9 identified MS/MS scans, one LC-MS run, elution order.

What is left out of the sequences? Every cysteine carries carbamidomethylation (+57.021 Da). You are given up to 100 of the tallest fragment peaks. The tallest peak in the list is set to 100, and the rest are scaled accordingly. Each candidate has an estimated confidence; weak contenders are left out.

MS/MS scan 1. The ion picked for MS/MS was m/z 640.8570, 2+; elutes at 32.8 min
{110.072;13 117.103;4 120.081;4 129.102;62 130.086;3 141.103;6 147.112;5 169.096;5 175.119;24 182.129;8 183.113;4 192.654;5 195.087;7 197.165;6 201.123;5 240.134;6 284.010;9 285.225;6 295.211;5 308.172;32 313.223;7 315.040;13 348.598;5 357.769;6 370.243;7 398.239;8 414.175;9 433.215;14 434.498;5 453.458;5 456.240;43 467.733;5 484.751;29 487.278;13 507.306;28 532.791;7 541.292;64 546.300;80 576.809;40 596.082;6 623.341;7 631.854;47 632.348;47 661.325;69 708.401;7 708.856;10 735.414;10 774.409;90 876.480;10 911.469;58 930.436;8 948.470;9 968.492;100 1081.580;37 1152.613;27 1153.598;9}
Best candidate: KALGHLDLSGNR
Assignment confidence: very strong, 99%
Fragment annotation: 968.492 y9, 774.409 y7, 546.300 y5, 661.325 y6, 541.292 y10^2, 911.469 y8, 632.348 prec-17^2, 631.854 prec-18^2, 456.240 y8^2, 576.809 y11^2, 1081.580 y10, 308.172 int LGH, 484.751 y9^2, 507.306 b5, 1152.613 y11, 175.119 y1, 433.215 y4, 110.072 imm H, 735.414 b7, 182.129 b2-18, 313.223 b3, 195.087 int GH, 370.243 b4, 285.225 a3, 295.211 b3-18, 201.123 int LS, 183.113 b2-17

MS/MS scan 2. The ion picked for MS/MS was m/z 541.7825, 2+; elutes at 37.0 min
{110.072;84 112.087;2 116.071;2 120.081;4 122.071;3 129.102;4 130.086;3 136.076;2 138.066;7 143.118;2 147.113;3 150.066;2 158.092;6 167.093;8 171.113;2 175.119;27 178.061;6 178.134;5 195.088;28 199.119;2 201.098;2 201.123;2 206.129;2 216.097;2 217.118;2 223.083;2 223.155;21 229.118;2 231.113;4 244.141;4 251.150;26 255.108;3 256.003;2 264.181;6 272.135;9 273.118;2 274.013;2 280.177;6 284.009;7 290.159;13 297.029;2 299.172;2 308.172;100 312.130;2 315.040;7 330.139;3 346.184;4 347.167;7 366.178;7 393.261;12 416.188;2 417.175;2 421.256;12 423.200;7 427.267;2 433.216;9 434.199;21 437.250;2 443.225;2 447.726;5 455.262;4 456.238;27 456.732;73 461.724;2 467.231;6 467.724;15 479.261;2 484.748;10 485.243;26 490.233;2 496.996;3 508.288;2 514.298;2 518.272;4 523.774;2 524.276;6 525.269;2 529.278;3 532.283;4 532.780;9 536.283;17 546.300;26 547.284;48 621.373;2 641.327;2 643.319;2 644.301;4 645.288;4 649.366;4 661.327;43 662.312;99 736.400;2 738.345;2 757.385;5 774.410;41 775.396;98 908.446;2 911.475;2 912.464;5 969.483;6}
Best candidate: LGHLDLSGN(+0.98)R
Assignment confidence: very strong, 99%
Fragment annotation: 308.172 b3, 662.312 y6, 775.396 y7, 110.072 imm H, 456.732 y8^2, 547.284 y5, 195.088 int GH, 175.119 y1, 485.243 y9^2, 251.150 int HL, 223.155 int HL-28, 434.199 y4, 536.283 b5, 290.159 b3-18, 393.261 a4, 421.256 b4, 272.135 y2-18, 532.780 prec-18^2, 167.093 int GH-28, 366.178 int HLD, 423.200 int GHLD, 347.167 y3, 280.177 a3, 158.092 y1-17, 969.483 y9, 757.385 y7-18, 447.726 y8-18^2, 518.272 b5-18, 649.366 b6, 645.288 y6-17, 644.301 y6-18, 529.278 y5-18, 330.139 y3-17, 417.175 y4-17, 479.261 int HLDL, 736.400 b7, 171.113 b2, 621.373 a6, 112.087 imm R-17, 201.123 int LS, 416.188 y4-18, 508.288 a5, 908.446 b9, 273.118 y2-17, 229.118 int LD, 143.118 a2

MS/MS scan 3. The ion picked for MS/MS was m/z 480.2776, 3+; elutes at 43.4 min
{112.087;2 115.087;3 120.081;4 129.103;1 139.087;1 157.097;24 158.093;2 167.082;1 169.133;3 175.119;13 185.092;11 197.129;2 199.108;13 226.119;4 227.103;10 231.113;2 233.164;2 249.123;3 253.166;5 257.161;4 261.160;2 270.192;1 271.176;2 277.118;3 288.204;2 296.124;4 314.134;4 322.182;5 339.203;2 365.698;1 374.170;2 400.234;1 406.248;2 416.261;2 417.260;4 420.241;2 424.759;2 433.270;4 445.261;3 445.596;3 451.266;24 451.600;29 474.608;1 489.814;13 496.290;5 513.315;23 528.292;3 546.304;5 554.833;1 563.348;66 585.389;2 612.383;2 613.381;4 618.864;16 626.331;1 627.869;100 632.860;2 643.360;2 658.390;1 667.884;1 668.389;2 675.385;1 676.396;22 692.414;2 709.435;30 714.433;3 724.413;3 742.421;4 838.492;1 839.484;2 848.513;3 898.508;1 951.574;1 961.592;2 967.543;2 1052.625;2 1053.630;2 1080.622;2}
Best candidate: SPEFLRPVPQLR
Assignment confidence: very strong, 99%
Fragment annotation: 627.869 y10^2, 563.348 y9^2, 709.435 y6, 451.600 y11^3 iso1, 157.097 a2, 451.266 y11^3, 513.315 y4, 676.396 y11^2, 618.864 y10-18^2, 489.814 y8^2, 175.119 y1, 199.108 int PE-28, 185.092 b2, 227.103 int PE, 496.290 y4-17, 546.304 int EFLR, 433.270 y7^2, 226.119 int PQ, 314.134 b3, 257.161 y4^2, 296.124 b3-18, 417.260 int FLR, 120.081 imm F, 249.123 int EF-28, 169.133 int PV-28, 277.118 int EF, 848.513 y7-17, 271.176 y2-17, 288.204 y2, 233.164 int FL-28, 632.860 b11^2, 416.261 y3, 961.592 y8-17, 112.087 imm R-17, 424.759 y7-17^2, 339.203 int PQL, 612.383 y5, 643.360 int PEFLR, 158.093 y1-17, 668.389 y11-17^2 iso1, 374.170 int PEF, 197.129 int PV, 692.414 y6-17, 261.160 int FL, 167.082 b2-18, 270.192 y2-18, 365.698 b6^2, 554.833 y9-17^2, 667.884 y11-17^2

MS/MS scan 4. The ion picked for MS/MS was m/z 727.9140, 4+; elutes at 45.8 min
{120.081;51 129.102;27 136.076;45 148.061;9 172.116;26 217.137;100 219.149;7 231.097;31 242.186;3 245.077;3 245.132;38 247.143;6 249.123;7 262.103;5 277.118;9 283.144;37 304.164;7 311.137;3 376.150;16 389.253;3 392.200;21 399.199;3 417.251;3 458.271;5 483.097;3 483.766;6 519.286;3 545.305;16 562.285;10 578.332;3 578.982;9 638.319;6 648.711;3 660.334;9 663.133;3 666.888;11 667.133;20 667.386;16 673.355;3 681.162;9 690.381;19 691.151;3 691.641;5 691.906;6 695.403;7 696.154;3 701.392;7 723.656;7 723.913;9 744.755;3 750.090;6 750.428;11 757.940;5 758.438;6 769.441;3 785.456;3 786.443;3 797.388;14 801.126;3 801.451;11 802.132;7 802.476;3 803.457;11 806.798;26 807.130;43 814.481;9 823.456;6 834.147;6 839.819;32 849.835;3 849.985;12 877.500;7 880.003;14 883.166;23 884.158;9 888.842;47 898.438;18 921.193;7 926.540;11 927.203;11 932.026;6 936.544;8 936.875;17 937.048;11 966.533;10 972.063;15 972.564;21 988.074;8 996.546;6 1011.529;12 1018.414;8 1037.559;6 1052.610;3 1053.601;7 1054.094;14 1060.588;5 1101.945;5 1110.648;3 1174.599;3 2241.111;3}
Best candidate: MIFVGIKKKEERADLIAYLKKATNE
Assignment confidence: very strong, 99%
Fragment annotation: 217.137 a2, 120.081 imm F, 888.842 y23^3, 136.076 imm Y, 807.130 y21^3 iso1, 245.132 b2, 839.819 y22^3, 806.798 y21^3, 972.564 b17^2 iso1, 392.200 b3, 667.133 y23^4 iso1, 690.381 y6, 667.386 y23^4 iso2, 972.063 b17^2, 880.003 b15^2, 1054.094 b18^2 iso1, 926.540 y24^3, 750.428 y19^3 iso1, 666.888 y23^4, 803.457 y7, 937.048 b16^2 iso1, 966.533 y8, 562.285 y5, 723.913 prec-17^4 iso1, 578.982 y15^3, 148.061 y1, 936.544 b16^2, 219.149 int FV-28, 921.193 b24^3, 723.656 prec-17^4, 304.164 int FVG, 1053.601 b18^2, 1037.559 y9, 823.456 b14^2, 996.546 y17^2, 483.766 y8^2, 750.090 y19^3, 247.143 int FV, 262.103 y2, 1060.588 y18^2, 519.286 y9^2, 786.443 y7-17, 417.251 int IFVG, 242.186 int IK, 785.456 y7-18, 673.355 y6-17, 245.077 y2-17

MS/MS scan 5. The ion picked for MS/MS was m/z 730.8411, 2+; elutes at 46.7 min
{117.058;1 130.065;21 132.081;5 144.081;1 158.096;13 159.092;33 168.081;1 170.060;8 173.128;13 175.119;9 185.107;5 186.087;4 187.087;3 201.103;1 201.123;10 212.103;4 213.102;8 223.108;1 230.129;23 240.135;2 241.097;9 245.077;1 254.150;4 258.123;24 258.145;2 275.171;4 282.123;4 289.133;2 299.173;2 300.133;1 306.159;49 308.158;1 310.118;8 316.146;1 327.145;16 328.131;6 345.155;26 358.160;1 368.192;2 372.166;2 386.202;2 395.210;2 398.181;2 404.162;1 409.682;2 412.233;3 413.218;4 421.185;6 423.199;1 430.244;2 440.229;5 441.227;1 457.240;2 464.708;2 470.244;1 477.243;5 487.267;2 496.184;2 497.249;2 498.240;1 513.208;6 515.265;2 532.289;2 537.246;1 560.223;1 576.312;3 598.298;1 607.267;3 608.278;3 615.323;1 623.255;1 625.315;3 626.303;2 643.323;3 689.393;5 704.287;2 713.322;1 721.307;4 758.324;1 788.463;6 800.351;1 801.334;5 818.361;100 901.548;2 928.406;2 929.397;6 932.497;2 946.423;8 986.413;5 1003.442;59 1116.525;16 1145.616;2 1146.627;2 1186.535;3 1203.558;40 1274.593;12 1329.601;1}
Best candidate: WASLGQPNWDMR
Assignment confidence: very strong, 99%
Fragment annotation: 818.361 y6, 1003.442 y8, 306.159 y2, 1203.558 y10, 159.092 imm W, 345.155 b3, 258.123 b2, 230.129 a2, 1116.525 y9, 327.145 b3-18, 173.128 int SL-28, 1274.593 y11, 201.123 int SL, 175.119 y1, 946.423 y7, 421.185 y3, 513.208 int PNWD, 929.397 y7-17, 801.334 y6-17, 440.229 b4-18, 986.413 y8-17, 721.307 y5, 186.087 int GQ, 212.103 int PN, 607.267 y4, 643.323 b6, 1186.535 y10-17, 625.315 b6-18, 299.173 int LGQ, 289.133 y2-17, 928.406 y7-18, 409.682 y6^2, 386.202 int SLGQ, 515.265 b5, 398.181 int PNW, 464.708 y7-18^2, 487.267 a5, 704.287 y5-17, 240.135 int SLG-18, 497.249 b5-18, 258.145 int SLG, 615.323 a6, 800.351 y6-18, 404.162 y3-17

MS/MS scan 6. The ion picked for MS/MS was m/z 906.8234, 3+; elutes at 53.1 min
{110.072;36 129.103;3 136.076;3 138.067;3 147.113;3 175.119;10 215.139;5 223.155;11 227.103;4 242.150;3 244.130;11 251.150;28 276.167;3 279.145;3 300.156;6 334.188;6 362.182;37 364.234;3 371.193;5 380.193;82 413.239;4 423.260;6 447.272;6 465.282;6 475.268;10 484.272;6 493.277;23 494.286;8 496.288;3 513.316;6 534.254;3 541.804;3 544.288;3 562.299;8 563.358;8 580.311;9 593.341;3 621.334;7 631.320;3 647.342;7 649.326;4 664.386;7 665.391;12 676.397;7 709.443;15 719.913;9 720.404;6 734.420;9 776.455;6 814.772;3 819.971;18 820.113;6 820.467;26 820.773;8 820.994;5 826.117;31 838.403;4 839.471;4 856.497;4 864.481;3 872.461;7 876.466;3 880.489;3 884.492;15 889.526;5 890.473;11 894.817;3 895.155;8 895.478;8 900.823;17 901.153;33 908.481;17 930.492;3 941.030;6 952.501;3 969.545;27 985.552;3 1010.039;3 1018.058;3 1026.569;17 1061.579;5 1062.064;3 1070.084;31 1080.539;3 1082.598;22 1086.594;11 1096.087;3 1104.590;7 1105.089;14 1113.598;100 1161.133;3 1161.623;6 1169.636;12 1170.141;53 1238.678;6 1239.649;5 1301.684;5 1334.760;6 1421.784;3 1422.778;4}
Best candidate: ELHLSSNGLESLSPEFLRPVPQLR
Assignment confidence: very strong, 99%
Fragment annotation: 1113.598 y20^2, 380.193 b3, 1170.141 y21^2, 362.182 b3-18, 110.072 imm H, 901.153 prec-17^3, 1070.084 y19^2, 826.117 y22^3, 251.150 int LH, 969.545 y17^2, 820.467 y14^2 iso1, 493.277 b4, 819.971 y14^2, 900.823 prec-18^3, 1026.569 y18^2, 709.443 y6, 884.492 y15^2, 1105.089 y20-17^2, 223.155 int LH-28, 475.268 b4-18, 175.119 y1, 719.913 y12^2, 580.311 b5, 562.299 b5-18, 1104.590 y20-18^2, 676.397 y11^2, 941.030 y16^2, 1238.678 y22^2, 465.282 a4, 1334.760 y11-17, 776.455 y13^2, 1161.623 y21-17^2, 513.316 y4, 300.156 int GLE, 215.139 a2, 1061.579 y19-17^2, 649.326 b6-18, 227.103 int PE, 838.403 b8, 1422.778 y12-17 iso1, 1161.133 y21-18^2, 364.234 int LHL, 1421.784 y12-17, 242.150 int QL, 496.288 y4-17, 1080.539 b10, 1018.058 y18-17^2

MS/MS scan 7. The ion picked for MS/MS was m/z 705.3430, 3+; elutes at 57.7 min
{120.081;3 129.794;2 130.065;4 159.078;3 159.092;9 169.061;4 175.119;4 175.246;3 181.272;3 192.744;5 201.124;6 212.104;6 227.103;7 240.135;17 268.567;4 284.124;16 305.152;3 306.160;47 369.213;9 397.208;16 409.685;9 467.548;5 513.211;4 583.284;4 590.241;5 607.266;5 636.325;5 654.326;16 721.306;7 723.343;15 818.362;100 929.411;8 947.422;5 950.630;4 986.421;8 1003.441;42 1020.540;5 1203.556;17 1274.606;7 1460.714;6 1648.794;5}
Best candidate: ASVPEGLWASLGQPNWDMR
Assignment confidence: very strong, 99%
Fragment annotation: 818.362 y6, 306.160 y2, 1003.441 y8, 1203.556 y10, 240.135 b3-18, 397.208 int PEGL, 284.124 int PEG, 654.326 int PEGLWA, 159.092 imm W, 409.685 y6^2, 986.421 y8-17, 721.306 y5, 227.103 int PE, 1274.606 y11, 201.124 int SL, 212.104 int PN, 607.266 y4, 590.241 y4-17, 583.284 int PEGLW, 175.119 y1, 513.211 int PNWD, 159.078 b2

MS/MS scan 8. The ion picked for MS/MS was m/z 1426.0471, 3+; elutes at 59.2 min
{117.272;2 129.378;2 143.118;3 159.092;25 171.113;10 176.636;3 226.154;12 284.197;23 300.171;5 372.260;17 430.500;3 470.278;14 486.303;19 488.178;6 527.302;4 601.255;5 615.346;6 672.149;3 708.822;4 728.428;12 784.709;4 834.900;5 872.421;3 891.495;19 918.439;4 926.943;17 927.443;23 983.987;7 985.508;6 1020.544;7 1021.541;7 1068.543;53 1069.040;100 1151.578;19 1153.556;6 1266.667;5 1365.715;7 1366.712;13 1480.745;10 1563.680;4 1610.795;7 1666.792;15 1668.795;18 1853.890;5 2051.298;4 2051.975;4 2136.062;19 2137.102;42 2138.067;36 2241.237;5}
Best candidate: FGRKTGQAPGYSYTAANKNKGIIWGEDTLMEYLENPKK
Assignment confidence: strong, 90%
Fragment annotation: 1069.040 y18^2 iso1, 1068.543 y18^2, 159.092 imm W, 927.443 y15^2 iso1, 284.197 int GII, 891.495 y7, 486.303 y4, 1151.578 y9, 2136.062 y18, 926.943 y15^2, 372.260 y3, 1666.792 y14, 470.278 int GIIW, 728.428 y6, 1480.745 y12, 1021.541 y8 iso1, 1365.715 y11, 1020.544 y8, 488.178 int WGED, 615.346 y5, 918.439 y15-17^2

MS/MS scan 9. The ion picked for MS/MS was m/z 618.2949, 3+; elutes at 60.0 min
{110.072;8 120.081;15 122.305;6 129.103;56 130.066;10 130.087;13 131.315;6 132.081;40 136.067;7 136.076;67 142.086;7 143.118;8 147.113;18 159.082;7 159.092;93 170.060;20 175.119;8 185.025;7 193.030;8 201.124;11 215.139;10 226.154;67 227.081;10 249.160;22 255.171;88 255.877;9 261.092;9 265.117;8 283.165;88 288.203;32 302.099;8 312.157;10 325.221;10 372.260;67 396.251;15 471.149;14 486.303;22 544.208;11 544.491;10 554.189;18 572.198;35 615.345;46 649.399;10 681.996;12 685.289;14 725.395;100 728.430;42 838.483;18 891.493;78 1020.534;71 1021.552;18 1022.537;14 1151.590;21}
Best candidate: WGEDTLMEYLENPKK
Assignment confidence: very strong, 99%
Fragment annotation: 159.092 imm W, 891.493 y7, 1020.534 y8, 372.260 y3, 136.076 imm Y, 129.103 y1-18, 615.345 y5, 728.430 y6, 486.303 y4, 147.113 y1, 130.087 y1-17, 302.099 int GED

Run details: The sample was taken from Homo sapiens. Peptides were fragmented with HCD.